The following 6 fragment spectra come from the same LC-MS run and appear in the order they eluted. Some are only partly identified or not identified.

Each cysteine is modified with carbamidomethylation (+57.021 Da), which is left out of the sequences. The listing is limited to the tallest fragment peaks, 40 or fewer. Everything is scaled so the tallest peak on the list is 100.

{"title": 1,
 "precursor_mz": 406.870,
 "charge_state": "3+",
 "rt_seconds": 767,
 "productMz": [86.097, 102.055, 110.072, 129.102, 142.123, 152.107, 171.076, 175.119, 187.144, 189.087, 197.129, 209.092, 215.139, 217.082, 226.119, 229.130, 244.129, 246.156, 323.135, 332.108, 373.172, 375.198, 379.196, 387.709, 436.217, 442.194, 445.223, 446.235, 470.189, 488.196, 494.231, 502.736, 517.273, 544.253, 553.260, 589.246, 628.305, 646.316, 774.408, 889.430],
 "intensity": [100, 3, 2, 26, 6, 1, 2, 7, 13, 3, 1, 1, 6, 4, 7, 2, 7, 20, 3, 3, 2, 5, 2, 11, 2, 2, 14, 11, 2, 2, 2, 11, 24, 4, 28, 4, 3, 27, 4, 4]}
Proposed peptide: ITDDKEAAEAR [secure]
Peak annotations: 86.097 imm. L/I, 553.260 y10²⁺, 646.316 y6, 517.273 y5, 246.156 y2, 445.223 y8²⁺, 187.144 a2, 387.709 y7²⁺, 502.736 y9²⁺, 446.235 y4, 244.129 int(DK), 175.119 y1, 215.139 b2, 375.198 y3, 544.253 y10-H2O²⁺, 774.408 y7, 217.082 int(TD), 889.430 y8, 332.108 int(TDD), 102.055 imm. E, 628.305 y6-H2O, 189.087 int(TD-CO), 379.196 y7-NH3²⁺, 488.196 int(DDKE), 436.217 y8-H2O²⁺, 229.130 y2-NH3, 373.172 int(DKE), 197.129 b2-H2O

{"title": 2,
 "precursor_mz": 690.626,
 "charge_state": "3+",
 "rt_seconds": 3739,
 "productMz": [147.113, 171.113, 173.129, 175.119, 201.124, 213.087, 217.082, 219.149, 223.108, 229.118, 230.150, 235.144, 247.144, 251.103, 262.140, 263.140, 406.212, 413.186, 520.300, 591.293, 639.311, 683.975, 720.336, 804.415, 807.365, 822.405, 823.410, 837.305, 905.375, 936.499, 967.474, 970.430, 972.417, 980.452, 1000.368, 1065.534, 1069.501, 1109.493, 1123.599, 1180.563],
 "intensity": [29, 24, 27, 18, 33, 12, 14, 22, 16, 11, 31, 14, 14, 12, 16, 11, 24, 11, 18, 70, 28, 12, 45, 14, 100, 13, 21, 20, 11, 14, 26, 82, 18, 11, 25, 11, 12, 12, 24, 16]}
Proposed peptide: VFECEDGYVYSEGQCVK via the M+1 peak [secure]
Peak annotations: 807.365 y7, 970.430 y8, 591.293 y5, 720.336 y6, 147.113 y1, 1000.368 b8, 406.212 y3, 219.149 a2, 837.305 b7, 223.108 int(YS-CO), 235.144 int(YV-CO), 247.144 b2, 217.082 int(SE), 251.103 int(YS), 1069.501 y9, 263.140 int(YV)

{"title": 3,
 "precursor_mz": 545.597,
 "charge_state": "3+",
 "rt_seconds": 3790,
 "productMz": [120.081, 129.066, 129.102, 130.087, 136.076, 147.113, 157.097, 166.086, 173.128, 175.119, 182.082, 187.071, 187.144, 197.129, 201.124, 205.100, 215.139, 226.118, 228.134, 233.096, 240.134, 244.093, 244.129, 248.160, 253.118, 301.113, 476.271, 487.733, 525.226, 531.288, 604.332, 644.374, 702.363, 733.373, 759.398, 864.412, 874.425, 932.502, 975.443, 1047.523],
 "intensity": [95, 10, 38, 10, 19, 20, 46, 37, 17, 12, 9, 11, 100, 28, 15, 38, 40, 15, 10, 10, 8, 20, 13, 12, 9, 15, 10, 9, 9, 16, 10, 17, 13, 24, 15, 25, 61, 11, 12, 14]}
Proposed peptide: EIGGEGVQMEQDLTK via the M+1 peak [probable]
Peak annotations: 215.139 a2, 129.102 y1-H2O, 864.412 y7, 733.373 y6, 147.113 y1, 975.443 y8-NH3, 248.160 y2, 604.332 y5, 130.087 y1-NH3, 476.271 y4, 487.733 y8-H2O²⁺, 525.226 b6-H2O

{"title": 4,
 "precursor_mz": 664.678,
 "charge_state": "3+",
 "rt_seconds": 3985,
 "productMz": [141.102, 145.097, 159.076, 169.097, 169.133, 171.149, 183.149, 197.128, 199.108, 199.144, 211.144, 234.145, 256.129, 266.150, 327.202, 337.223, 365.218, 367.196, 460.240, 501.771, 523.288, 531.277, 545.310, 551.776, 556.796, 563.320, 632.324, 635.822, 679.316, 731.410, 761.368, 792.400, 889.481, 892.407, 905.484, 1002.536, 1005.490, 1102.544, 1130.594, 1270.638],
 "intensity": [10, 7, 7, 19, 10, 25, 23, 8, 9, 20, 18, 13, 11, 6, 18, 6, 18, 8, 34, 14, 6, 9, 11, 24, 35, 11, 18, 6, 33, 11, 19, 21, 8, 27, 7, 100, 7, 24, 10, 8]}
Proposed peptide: SAPAPVPTPAPLMETAPESK via the M+1 peak [secure]
Peak annotations: 460.240 y4, 892.407 y8, 551.776 y10²⁺, 1102.544 y10, 761.368 y7, 365.218 int(PAPV), 632.324 y6, 234.145 y2, 563.320 int(PAPVPT), 256.129 b3, 531.277 y5, 1270.638 y12, 367.196 int(PTPA), 889.481 b10, 1005.490 y9, 159.076 b2, 635.822 y12²⁺, 266.150 int(PAP), 523.288 b6

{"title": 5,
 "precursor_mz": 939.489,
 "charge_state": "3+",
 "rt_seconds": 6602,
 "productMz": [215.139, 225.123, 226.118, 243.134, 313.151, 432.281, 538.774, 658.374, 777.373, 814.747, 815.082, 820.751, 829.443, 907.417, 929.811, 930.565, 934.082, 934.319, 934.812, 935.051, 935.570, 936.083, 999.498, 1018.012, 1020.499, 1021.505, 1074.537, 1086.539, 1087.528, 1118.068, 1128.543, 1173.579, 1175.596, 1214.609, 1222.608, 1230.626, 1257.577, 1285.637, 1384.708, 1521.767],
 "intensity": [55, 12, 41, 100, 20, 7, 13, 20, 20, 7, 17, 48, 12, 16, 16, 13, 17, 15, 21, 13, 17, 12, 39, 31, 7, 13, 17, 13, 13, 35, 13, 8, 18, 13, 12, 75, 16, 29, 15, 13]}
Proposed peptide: ELLPQSIADDVLHVAQEQGNPETLAK via the M+1 peak [secure]
Peak annotations: 243.134 b2, 1230.626 y23²⁺, 215.139 a2, 820.751 y23³⁺, 226.118 int(PQ), 1118.068 y21²⁺, 1018.012 y19²⁺, 1285.637 y12, 658.374 y6, 313.151 int(PQS), 1074.537 y20²⁺, 1384.708 y13, 1214.609 y11, 1521.767 y14, 1086.539 y10, 225.123 b2-H2O, 829.443 y8, 1173.579 y22-NH3²⁺, 432.281 y4

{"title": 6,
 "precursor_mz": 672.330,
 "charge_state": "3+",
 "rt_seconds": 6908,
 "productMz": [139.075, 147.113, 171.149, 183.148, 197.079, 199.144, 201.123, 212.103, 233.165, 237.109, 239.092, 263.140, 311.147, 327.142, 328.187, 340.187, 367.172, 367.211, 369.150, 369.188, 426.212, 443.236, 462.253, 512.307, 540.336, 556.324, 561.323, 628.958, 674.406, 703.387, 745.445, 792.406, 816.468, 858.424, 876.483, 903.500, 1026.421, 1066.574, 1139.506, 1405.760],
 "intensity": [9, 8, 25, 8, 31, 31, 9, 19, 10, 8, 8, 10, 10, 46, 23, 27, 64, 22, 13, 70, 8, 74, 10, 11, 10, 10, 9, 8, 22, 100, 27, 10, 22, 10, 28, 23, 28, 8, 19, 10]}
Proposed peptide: ASAAMLGDSEAIMAIVSEVK, carrying a sodium ion in place of a proton (+21.982 Da) at an undetermined site [uncertain]
Peak annotations: 1026.421 b11, 876.483 y8, 745.445 y7, 674.406 y6, 212.103 b3-H2O, 1139.506 b12, 792.406 y15²⁺, 462.253 y4, 561.323 y5, 147.113 y1

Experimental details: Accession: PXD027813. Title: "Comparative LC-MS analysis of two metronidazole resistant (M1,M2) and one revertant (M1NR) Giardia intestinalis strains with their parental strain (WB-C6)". The sample was obtained from Giardia lamblia ATCC 50803. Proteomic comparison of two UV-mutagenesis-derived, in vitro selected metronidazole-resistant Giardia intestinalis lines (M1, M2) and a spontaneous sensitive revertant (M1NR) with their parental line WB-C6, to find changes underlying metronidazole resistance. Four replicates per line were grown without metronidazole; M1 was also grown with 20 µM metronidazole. Trophozoites grown to 80% confluence in TYI-S-33, PBS-washed pellets lysed in octyl glucopyranoside/6 M urea, reduced, alkylated, on-filter trypsin digest; label-free 150 min C18 reversed-phase gradient on Q Exactive Plus Orbitrap. Conditions of this sample: material: trophozoite cells; medium: TYI-S-33; strain: WB-C6; genotype: parental, metronidazole sensitive. Cleavage enzyme: trypsin. Run on Q Exactive Plus, fragmented with HCD.